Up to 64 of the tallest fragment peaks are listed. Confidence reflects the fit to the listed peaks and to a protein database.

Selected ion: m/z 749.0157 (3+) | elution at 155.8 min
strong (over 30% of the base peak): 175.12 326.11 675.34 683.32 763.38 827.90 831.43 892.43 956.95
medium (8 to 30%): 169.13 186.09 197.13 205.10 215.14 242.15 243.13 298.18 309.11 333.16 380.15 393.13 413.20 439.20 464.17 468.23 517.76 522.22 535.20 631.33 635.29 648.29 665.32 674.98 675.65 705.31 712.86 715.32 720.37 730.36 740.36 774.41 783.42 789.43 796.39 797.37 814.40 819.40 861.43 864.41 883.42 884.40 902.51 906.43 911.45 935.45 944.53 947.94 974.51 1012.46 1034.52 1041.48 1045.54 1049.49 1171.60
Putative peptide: FGQEEETYNIVAAH[Carbamidomethyl]GYFGR
ID confidence: leaning, 70%
Lower-ranked matches: other (doubtful, 30%)
Measured neutral mass: 2244.025 Da
Matched peaks:
175.12: y1
956.95: y16(2+)
892.43: y15(2+)
827.90: y14(2+)
763.38: y13(2+)
935.45: y8
712.86: y12(2+)
1034.52: y9
631.33: y11(2+)
333.16: b3
947.94: y16-H2O(2+)
517.76: y9(2+)
1049.49: y18(2+)
242.15: internal-VAA
883.42: y15-H2O(2+)
864.41: y7
468.23: y8(2+)
1012.46: y17-NH3(2+)
205.10: b2

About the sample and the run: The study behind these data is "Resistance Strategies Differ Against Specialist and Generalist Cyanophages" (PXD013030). The sample: organism: Synechococcus; treatment: cyanophage infection. Protease: trypsin. Measured on Q Exactive (HCD).